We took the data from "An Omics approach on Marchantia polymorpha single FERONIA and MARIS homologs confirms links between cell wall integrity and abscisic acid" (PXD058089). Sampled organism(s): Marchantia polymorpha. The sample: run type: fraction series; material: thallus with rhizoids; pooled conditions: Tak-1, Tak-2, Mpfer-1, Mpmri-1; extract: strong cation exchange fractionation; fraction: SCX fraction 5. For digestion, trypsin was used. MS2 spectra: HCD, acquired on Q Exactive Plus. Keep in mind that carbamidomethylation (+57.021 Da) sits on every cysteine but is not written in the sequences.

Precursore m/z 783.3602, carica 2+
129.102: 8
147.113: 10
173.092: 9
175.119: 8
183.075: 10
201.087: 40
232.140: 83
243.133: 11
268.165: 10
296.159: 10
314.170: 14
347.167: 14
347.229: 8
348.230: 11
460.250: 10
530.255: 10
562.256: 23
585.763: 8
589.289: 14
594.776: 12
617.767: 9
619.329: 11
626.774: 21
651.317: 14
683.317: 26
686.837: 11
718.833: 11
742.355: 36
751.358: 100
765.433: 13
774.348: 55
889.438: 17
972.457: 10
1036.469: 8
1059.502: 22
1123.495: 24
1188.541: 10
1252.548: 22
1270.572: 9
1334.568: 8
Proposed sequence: EAIESM[Oxidation]N[Deamidated]GKELDGR
Confidence: 95%
Chemical formula: C62H104N18O27S
Monoisotopic mass: 1564.7039 Da
Mass error: +1.2 ppm
Measured neutral mass: 1564.706 Da
Residues whose order the peaks leave open: N7-K9
Ion assignments: 751.358 is parent-CH4SO²⁺, 232.140 is y2, 774.348 is parent-H2O²⁺, 201.087 is b2, 683.317 is y12²⁺, 1123.495 is y10, 562.256 is y10²⁺, 1059.502 is y10-CH4SO, 1252.548 is y11, 626.774 is y11²⁺, 889.438 is y8, 589.289 is y5, 314.170 is b3, 347.167 is y3, 651.317 is y12-CH4SO²⁺, 594.776 is y11-CH4SO²⁺, 718.833 is y13²⁺, 686.837 is y13-CH4SO²⁺, 243.133 is internal IE, 460.250 is y4, 1188.541 is y11-CH4SO, 296.159 is b3-H2O, 530.255 is b5, 183.075 is b2-H2O, 617.767 is y11-H2O²⁺, 173.092 is a2, 1270.572 is b12-CH4SO, 1036.469 is y9, 1334.568 is b12, 175.119 is y1